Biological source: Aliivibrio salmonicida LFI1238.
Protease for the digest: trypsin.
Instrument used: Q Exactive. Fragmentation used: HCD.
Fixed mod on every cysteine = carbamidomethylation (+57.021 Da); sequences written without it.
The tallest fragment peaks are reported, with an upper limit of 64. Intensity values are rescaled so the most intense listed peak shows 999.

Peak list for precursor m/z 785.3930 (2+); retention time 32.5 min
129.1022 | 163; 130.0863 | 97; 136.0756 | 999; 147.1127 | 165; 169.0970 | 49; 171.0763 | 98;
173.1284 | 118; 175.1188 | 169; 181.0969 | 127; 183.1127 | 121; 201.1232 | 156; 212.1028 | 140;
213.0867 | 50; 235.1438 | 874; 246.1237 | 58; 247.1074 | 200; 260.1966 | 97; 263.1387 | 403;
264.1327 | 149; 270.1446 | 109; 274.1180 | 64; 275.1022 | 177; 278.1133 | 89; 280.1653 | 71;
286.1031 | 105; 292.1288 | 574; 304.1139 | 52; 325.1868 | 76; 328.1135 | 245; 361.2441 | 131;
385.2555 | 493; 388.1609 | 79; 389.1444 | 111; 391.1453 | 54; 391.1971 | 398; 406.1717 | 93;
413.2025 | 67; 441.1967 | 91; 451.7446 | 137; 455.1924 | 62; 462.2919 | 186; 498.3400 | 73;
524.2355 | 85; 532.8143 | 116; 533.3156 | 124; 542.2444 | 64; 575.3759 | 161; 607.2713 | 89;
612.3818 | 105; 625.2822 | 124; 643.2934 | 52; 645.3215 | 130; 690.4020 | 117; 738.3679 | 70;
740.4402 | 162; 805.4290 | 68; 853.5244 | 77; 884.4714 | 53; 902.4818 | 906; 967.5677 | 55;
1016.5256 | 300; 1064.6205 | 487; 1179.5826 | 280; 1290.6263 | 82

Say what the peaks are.
147.1127	y1
260.1966	y2
361.2441	y3
462.2919	y4
575.3759	y5
690.4020	y6
805.4290	y7
902.4818	y8
451.7446	y8(2+)
1016.5256	y9
1179.5826	y10
263.1387	b2
391.1971	b3
129.1022	y1-18
130.0863	y1-17
884.4714	y8-18
1290.6263	y11-17
645.3215	y11-18(2+)
235.1438	a2
212.1028	int NP
213.0867	int PD
264.1327	int YQ-28
278.1133	int YN
292.1288	int YQ
328.1135	int PDD
406.1717	int QYN
441.1967	int PDDL
455.1924	int YQY
542.2444	int PDDLT
643.2934	int PDDLTT
136.0756	imm Y

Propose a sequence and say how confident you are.
VYQYNPDDLTTIK
Match probability: 0.99